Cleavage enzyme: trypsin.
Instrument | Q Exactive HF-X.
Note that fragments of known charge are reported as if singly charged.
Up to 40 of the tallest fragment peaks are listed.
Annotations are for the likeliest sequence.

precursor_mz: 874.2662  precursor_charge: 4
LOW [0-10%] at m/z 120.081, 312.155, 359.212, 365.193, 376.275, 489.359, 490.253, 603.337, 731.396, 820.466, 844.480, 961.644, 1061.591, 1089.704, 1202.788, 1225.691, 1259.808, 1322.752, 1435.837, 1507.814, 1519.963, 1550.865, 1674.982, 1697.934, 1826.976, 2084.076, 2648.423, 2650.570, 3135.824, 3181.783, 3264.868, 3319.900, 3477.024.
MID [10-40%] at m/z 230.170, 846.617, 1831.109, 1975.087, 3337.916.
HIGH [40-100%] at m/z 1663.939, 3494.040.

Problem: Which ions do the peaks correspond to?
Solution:
mz,ion
376.275,y1 +K[+229.1629]
489.359,y2 +I
846.617,y3 +K[+229.1629]
961.644,y4 +D
1089.704,y5 +Q
1202.788,y6 +L
1259.808,y7 +G
1519.963,y9 +FL
1831.109,y12 +PVD
2650.570,y20
3135.824,y24
359.212,b1 +[+229.1629]-E
490.253,b2 +M
603.337,b3 +I
731.396,b4 +Q
844.480,b5 +L
1225.691,b9
1322.752,b10 +P
1435.837,b11 +I
1663.939,b13 +LD
1975.087,b16 +PVD
1061.591,b17++ +F
2648.423,b22
3494.040,precursor
312.155,int DPV
120.081,Imm-F
230.170,tag ion

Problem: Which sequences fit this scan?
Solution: [+229.1629]-EMIQLPGARPILDPVDFLGLQDK[+229.1629]IK[+229.1629]
Certainty: near certain

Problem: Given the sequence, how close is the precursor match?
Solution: The theoretical m/z is 874.2660, which gives an error of +0.2 ppm.

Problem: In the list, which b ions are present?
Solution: b1, b2, b3, b4, b5, b9, b10, b11, b13, b16, b17 and b22.

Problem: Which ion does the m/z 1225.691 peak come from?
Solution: Assignment for m/z 1225.691: b9, i.e. the first 9 residues (EMIQLPGAR), charge 1+.

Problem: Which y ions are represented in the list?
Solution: y1, y2, y3, y4, y5, y6, y7, y9, y12, y20 and y24.